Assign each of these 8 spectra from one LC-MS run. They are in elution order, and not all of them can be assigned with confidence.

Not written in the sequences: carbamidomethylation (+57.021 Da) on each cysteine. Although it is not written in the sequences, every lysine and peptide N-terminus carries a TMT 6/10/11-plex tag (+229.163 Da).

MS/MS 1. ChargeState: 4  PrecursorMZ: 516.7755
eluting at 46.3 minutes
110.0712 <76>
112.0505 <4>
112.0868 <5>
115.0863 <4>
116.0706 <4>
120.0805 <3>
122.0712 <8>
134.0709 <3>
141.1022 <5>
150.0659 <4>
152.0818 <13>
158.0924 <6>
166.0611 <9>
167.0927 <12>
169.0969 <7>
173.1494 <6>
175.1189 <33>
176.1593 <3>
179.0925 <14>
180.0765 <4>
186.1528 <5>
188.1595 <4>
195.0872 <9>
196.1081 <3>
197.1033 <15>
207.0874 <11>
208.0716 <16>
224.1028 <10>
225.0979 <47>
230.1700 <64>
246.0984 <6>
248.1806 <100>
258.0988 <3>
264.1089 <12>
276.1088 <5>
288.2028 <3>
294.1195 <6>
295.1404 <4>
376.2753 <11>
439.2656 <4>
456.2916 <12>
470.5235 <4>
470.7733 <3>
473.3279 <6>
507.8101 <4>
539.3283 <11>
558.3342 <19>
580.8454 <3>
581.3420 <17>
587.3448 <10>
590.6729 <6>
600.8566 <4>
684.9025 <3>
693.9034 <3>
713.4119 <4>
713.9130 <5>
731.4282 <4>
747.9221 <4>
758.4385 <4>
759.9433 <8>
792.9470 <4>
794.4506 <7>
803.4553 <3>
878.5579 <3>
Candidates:
  SHSGPAGS[Phospho]FNKPAIR [leaning, 65%]
  S[Phospho]HSGPAGSFNKPAIR [doubtful, 15%]
  SHS[Phospho]GPAGSFNKPAIR [doubtful, 10%]
Source protein: ERBB receptor feedback inhibitor 1 (ERRFI1, Q9UJM3); Precursor neutral mass: 2063.073 Da
Ion assignments for the first candidate: [(110.0712, "imm H"), (112.0868, "imm R-NH3"), (120.0805, "imm F"), (158.0924, "y1-NH3"), (175.1189, "y1"), (230.1700, "cleaved tag"), (288.2028, "y2"), (439.2656, "y4-NH3"), (456.2916, "y4"), (600.8566, "y9-H3PO4^2+"), (684.9025, "y11-H3PO4^2+"), (713.4119, "y12-H3PO4^2+"), (713.9130, "y12-H3PO4^2+ 13C")]

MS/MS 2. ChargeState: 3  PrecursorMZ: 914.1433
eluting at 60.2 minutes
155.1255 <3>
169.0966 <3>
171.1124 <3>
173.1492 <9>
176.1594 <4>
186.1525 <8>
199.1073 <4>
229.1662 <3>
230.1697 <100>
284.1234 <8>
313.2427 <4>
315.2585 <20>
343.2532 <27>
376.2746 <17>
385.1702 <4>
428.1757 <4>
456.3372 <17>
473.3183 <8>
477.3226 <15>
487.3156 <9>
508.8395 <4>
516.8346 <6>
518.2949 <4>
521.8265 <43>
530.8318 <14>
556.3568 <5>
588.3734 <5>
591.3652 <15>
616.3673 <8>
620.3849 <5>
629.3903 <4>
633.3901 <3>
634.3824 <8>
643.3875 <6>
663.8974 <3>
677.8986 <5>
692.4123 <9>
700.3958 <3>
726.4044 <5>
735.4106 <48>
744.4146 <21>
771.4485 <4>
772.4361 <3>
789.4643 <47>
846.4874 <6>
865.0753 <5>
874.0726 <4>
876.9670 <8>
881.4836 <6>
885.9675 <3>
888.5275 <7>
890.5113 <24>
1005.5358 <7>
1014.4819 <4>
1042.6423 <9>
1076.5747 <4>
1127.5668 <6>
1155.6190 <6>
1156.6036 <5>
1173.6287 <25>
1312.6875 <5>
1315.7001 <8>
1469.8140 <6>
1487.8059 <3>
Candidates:
  ILCKS[Phospho]PQSDPADTPTNTK [leaning, 80%]
  ILCKSPQS[Phospho]DPADTPTNTK [doubtful, 15%]
Source protein: Proliferation marker protein Ki-67 (MKI67, P46013); Precursor neutral mass: 2739.408 Da
Ion assignments for the first candidate: [(169.0966, "PA internal"), (171.1124, "TP-CO internal"), (199.1073, "TP internal"), (230.1697, "cleaved tag"), (284.1234, "DPA internal"), (315.2585, "a1"), (343.2532, "b1"), (376.2746, "y1"), (385.1702, "PADT internal"), (428.1757, "PQSD internal"), (456.3372, "b2"), (477.3226, "y2"), (487.3156, "b4^2+"), (518.2949, "CK internal"), (521.8265, "b5-H3PO4^2+"), (588.3734, "a3"), (591.3652, "y3"), (616.3673, "b3"), (634.3824, "b7-H3PO4^2+"), (677.8986, "b8-H3PO4^2+"), (692.4123, "y4"), (735.4106, "b9-H3PO4^2+"), (771.4485, "y5-H2O"), (772.4361, "y5-NH3"), (789.4643, "y5"), (876.9670, "b12-H3PO4^2+"), (881.4836, "parent-H3PO4^3+"), (890.5113, "y6"), (1005.5358, "y7"), (1042.6423, "b5-H3PO4"), (1076.5747, "y8"), (1155.6190, "y9-H2O"), (1156.6036, "y9-NH3"), (1173.6287, "y9"), (1469.8140, "b9-H3PO4")]

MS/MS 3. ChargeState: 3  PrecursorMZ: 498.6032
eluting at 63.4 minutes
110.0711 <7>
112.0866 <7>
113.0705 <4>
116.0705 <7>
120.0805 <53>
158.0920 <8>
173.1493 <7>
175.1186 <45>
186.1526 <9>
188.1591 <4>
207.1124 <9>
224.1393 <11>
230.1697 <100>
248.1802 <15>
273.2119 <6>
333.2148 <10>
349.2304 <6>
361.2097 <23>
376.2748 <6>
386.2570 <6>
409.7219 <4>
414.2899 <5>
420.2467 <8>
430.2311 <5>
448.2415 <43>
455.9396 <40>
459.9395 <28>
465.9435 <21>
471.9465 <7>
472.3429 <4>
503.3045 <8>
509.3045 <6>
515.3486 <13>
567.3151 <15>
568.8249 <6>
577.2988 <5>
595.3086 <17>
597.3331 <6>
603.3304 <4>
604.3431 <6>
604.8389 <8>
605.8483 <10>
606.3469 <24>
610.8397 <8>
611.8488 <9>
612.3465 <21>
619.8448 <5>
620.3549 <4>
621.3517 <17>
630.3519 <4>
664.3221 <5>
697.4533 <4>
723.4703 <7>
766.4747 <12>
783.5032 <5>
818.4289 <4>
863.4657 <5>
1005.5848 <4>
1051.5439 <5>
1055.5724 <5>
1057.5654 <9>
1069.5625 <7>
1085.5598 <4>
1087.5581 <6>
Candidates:
  MSFSS[Phospho]LKR [tentative, 50%]
  MSFS[Phospho]SLKR [tentative, 45%]
Source protein: Merlin (NF2, P35240); Precursor neutral mass: 1492.788 Da
Ion assignments for the first candidate: [(112.0866, "imm R-NH3"), (120.0805, "imm F"), (158.0920, "y1-NH3"), (175.1186, "y1"), (230.1697, "cleaved tag"), (333.2148, "a1"), (361.2097, "b1"), (420.2467, "a2"), (430.2311, "b2-H2O"), (448.2415, "b2"), (465.9435, "parent-H3PO4^3+"), (515.3486, "y2-NH3"), (567.3151, "a3"), (577.2988, "b3-H2O"), (595.3086, "b3"), (664.3221, "b4-H2O")]

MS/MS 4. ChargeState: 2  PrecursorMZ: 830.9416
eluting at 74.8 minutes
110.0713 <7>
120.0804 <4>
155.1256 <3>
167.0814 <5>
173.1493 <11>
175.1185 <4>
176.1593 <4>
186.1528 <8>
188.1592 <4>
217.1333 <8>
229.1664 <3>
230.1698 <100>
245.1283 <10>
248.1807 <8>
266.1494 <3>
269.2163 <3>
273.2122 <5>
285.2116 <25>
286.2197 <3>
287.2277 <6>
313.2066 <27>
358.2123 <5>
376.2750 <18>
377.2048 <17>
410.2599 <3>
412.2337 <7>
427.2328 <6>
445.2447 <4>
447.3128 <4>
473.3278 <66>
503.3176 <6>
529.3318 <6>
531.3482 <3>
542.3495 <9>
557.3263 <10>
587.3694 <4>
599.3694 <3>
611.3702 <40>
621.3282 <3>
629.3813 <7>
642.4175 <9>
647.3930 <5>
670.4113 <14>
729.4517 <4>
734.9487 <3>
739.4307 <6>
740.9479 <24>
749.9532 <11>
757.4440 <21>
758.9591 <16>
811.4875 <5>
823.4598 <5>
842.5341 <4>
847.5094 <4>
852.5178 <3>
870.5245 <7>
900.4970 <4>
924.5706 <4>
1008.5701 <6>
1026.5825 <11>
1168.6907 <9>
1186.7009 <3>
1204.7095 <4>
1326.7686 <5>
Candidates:
  M[Oxidation]PFLSISS[Phospho]PK [tentative, 55%]
  M[Oxidation]PFLS[Phospho]ISSPK [tentative, 40%]
Source protein: Neuroblast differentiation-associated protein AHNAK (AHNAK, Q09666); Precursor neutral mass: 1659.869 Da
Ion assignments for the first candidate: [(120.0804, "imm F"), (230.1698, "cleaved tag"), (376.2750, "y1"), (377.2048, "b1"), (410.2599, "b2-CH4SO"), (473.3278, "y2"), (542.3495, "y3-H3PO4"), (557.3263, "b3-CH4SO"), (621.3282, "b3"), (629.3813, "y4-H3PO4"), (670.4113, "b4-CH4SO"), (757.4440, "b5-CH4SO"), (870.5245, "b6-CH4SO"), (1186.7009, "y9-H3PO4")]

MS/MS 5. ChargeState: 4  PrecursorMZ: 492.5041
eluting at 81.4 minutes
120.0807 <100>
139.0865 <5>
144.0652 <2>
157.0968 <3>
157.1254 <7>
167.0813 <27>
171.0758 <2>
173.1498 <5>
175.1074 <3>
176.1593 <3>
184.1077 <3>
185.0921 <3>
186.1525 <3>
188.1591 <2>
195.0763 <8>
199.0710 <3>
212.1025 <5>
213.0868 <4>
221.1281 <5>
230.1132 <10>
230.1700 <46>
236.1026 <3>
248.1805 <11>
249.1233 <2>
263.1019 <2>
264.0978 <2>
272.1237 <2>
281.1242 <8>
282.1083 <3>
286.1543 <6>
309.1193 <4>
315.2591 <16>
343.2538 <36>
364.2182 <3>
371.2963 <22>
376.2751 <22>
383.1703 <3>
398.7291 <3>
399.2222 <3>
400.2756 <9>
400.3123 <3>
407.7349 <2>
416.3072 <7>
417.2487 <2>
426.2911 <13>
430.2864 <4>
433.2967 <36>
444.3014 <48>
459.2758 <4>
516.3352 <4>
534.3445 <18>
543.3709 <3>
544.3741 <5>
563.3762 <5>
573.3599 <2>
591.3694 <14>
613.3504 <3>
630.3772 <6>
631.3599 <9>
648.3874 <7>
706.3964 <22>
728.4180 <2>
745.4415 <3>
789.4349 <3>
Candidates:
  LTFDTTFS[Phospho]PNTGK [fairly confident, 85%]
  LTFDTT[Phospho]FSPNTGK [doubtful, 5%]
  LTFDT[Phospho]TFSPNTGK [doubtful, 5%]
Calculated monoisotopic mass: 1965.9855 Da; Matched intensity: 70%; Backbone bonds with an ion: 9 of 12; Source protein: Non-selective voltage-gated ion channel VDAC2 (VDAC2, P45880); Precursor neutral mass: 1965.987 Da
Ion assignments for the first candidate: [(120.0807, "imm F"), (184.1077, "PN-CO internal"), (212.1025, "PN internal"), (221.1281, "TF-CO internal"), (230.1700, "cleaved tag"), (249.1233, "TF internal"), (263.1019, "FD internal"), (315.2591, "a1"), (343.2538, "b1"), (364.2182, "y5-H2O^2+"), (376.2751, "y1"), (407.7349, "y6-H3PO4^2+"), (416.3072, "a2"), (426.2911, "b2-H2O"), (433.2967, "y2"), (444.3014, "b2"), (516.3352, "y3-H2O"), (534.3445, "y3"), (563.3762, "a3"), (573.3599, "b3-H2O"), (591.3694, "b3"), (630.3772, "y4-H2O"), (631.3599, "y4-NH3"), (648.3874, "y4"), (706.3964, "b4"), (728.4180, "y5-NH3"), (745.4415, "y5"), (789.4349, "b5-H2O")]

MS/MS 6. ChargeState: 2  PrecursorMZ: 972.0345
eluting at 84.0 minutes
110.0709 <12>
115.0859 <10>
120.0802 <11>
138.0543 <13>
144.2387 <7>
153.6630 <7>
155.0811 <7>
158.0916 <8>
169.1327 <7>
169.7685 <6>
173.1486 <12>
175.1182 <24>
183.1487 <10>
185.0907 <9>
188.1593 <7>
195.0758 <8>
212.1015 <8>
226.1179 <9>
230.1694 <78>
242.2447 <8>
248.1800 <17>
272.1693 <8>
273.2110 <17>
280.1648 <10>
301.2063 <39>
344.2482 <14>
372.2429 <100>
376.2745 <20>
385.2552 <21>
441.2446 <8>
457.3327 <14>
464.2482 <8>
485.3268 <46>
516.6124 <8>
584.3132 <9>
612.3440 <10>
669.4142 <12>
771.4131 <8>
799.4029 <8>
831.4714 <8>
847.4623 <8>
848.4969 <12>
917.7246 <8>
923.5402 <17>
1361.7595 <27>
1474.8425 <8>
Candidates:
  AALPSLTNPPSLS[Phospho]PIR [leaning, 65%]
  AALPSLTNPPS[Phospho]LSPIR [doubtful, 15%]
  AALPSLT[Phospho]NPPSLSPIR [doubtful, 5%]
Source protein: Huntingtin (HTT, P42858); Precursor neutral mass: 1942.054 Da
Ion assignments for the first candidate: [(158.0916, "y1-NH3"), (175.1182, "y1"), (185.0907, "PS internal"), (212.1015, "NP internal"), (230.1694, "cleaved tag"), (273.2110, "a1"), (301.2063, "b1"), (344.2482, "a2"), (372.2429, "b2"), (385.2552, "y3"), (457.3327, "a3"), (485.3268, "b3"), (669.4142, "b5"), (848.4969, "y8-H3PO4")]

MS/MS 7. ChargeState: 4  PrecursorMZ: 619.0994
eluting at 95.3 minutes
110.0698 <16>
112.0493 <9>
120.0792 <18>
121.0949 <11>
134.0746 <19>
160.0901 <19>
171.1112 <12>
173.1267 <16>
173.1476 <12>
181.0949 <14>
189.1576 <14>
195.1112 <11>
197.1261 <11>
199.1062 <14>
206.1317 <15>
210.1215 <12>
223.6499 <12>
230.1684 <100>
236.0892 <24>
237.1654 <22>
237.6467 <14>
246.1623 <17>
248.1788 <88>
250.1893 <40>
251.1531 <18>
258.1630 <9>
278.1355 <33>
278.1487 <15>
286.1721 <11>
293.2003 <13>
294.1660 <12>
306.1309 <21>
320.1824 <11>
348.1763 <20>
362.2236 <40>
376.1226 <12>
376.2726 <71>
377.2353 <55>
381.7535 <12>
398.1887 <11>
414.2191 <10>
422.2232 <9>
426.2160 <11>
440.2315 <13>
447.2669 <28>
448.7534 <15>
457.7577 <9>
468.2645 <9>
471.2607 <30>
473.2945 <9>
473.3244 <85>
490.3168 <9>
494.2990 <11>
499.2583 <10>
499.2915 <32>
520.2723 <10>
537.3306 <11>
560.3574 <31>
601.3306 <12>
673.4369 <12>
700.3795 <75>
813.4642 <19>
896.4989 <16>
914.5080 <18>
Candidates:
  FPPEITVT[Phospho]PPTPTLLSPK [tentative, 50%]
  FPPEITVTPPT[Phospho]PTLLSPK [doubtful, 30%]
  FPPEITVTPPTPT[Phospho]LLSPK [doubtful, 5%]
Source protein: Calcineurin-binding protein cabin-1 (CABIN1, Q9Y6J0); Precursor neutral mass: 2472.368 Da
Ion assignments for the first candidate: [(120.0792, "imm F"), (230.1684, "cleaved tag"), (237.1654, "y2^2+"), (376.1226, "T[Phospho]PP internal"), (376.2726, "y1"), (377.2353, "b1"), (473.3244, "y2"), (560.3574, "y3"), (673.4369, "y4"), (700.3795, "b4"), (813.4642, "b5"), (896.4989, "b6-H2O"), (914.5080, "b6")]

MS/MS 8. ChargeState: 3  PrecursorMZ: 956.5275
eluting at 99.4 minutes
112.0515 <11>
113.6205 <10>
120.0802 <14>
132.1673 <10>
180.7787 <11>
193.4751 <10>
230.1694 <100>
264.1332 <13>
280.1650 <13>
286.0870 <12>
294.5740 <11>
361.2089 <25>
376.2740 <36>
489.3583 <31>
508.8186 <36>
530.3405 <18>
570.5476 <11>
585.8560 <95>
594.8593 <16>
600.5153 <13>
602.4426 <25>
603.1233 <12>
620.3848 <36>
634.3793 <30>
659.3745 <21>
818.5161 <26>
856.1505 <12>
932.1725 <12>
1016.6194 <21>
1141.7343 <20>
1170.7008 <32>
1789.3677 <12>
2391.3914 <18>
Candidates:
  MLGQKAT[Phospho]PPPS[Phospho]PLLSELLK [confident, 99%]
Calculated monoisotopic mass: 2866.5653 Da; Matched intensity: 62%; Backbone bonds with an ion: 8 of 18; Precursor neutral mass: 2866.561 Da
Ion assignments: [(230.1694, "cleaved tag"), (361.2089, "b1"), (376.2740, "y1"), (489.3583, "y2"), (508.8186, "b5^2+"), (585.8560, "b7-H3PO4^2+"), (602.4426, "y3"), (634.3793, "b8-H3PO4^2+"), (659.3745, "b4"), (818.5161, "y5"), (1141.7343, "y8"), (1170.7008, "b7-H3PO4")]

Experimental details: The sample was sourced from Homo sapiens. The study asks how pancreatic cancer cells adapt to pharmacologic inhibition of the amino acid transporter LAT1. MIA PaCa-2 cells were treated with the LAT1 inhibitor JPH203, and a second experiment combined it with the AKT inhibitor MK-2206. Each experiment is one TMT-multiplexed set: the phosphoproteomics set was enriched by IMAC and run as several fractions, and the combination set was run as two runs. Proteolytic enzyme: trypsin. The data come from Q Exactive.